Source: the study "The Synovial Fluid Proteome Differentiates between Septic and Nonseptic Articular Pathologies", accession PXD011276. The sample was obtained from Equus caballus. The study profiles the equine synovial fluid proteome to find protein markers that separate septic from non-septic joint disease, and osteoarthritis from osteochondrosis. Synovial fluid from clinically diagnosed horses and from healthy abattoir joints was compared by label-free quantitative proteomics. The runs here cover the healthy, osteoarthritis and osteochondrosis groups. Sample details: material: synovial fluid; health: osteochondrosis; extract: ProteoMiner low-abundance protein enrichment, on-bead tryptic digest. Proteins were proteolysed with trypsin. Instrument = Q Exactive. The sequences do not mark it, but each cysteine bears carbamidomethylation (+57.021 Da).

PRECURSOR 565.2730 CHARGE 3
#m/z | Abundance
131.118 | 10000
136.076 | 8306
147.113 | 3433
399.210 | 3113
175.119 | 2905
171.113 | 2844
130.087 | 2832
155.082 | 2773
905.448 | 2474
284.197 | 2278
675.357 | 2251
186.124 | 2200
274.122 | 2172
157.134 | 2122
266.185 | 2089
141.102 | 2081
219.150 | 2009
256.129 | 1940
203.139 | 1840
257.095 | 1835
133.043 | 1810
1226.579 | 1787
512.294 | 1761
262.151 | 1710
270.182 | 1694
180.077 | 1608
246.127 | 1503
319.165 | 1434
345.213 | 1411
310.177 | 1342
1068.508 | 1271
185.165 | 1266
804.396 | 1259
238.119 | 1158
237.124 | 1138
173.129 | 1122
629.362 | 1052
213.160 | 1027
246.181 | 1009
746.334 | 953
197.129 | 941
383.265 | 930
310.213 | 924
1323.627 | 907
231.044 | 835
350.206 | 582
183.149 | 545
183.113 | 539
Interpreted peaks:
136.076,imm. Y
399.210,y3+
175.119,y1+
905.448,y7+
675.357,y5+
274.122,b2+
256.129,internal PGT
133.043,imm. C(cam)
1226.579,y10+
512.294,y4+
262.151,y2+
246.127,a2+
1068.508,y8+
804.396,y6+
238.119,internal PGT-H2O
1323.627,y11+
Top hit: LCPPGTYTEYLHSR (confidence 0.99)
Modifications: only the fixed ones
Backbone bonds with an ion: 11 of 13
Protein: Sushi, von Willebrand factor type A, EGF and pentraxin domain-containing protein 1 (SVEP1, F6Z058)
Location: 1033-1046
Species: Equus caballus
Observed mass: 1692.797 Da
Order not fixed by the main ion series: L1-C2, G5-T6